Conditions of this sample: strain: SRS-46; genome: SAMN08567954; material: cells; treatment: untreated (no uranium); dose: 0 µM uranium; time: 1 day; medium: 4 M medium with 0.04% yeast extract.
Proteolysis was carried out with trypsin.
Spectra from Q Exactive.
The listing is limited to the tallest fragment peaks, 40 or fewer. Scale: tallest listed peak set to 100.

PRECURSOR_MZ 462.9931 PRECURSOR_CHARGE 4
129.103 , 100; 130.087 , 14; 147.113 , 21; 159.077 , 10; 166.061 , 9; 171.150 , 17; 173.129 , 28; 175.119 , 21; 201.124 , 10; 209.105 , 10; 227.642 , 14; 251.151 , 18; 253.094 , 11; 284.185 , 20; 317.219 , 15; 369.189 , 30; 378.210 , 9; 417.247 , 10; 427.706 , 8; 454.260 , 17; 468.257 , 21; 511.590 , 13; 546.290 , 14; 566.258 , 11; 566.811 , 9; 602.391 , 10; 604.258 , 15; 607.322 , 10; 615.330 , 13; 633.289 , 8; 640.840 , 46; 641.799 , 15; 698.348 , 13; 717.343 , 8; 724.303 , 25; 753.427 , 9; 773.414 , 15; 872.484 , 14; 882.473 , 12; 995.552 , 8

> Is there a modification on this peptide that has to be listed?
None to report.

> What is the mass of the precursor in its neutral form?
With 1.00728 as the proton mass, (m/z − 1.00728) × 4 = 1847.943 Da.

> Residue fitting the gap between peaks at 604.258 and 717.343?
The two peaks differ by 113.085; this matches leucine or isoleucine (L/I), residue mass 113.084.

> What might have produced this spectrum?
KASDSDIHLEADIHAVK
Posterior probability: 99%

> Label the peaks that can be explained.
129.103 y1-18
130.087 y1-17
147.113 y1
227.642 y4^2
284.185 y5^2
317.219 y3
378.210 y10^3
427.706 b8^2
511.590 b14^3
566.811 y10^2
604.258 b6
633.289 b12-17^2
641.799 b12^2
698.348 b13^2
717.343 b7
753.427 y7
882.473 y8
995.552 y9
Another precursor seems to contribute: GVNDKVNIEIER, 3+, precursor 462.59. Ions: y1 175.119, y3 417.247, y4 546.290, y6 773.414, y7 872.484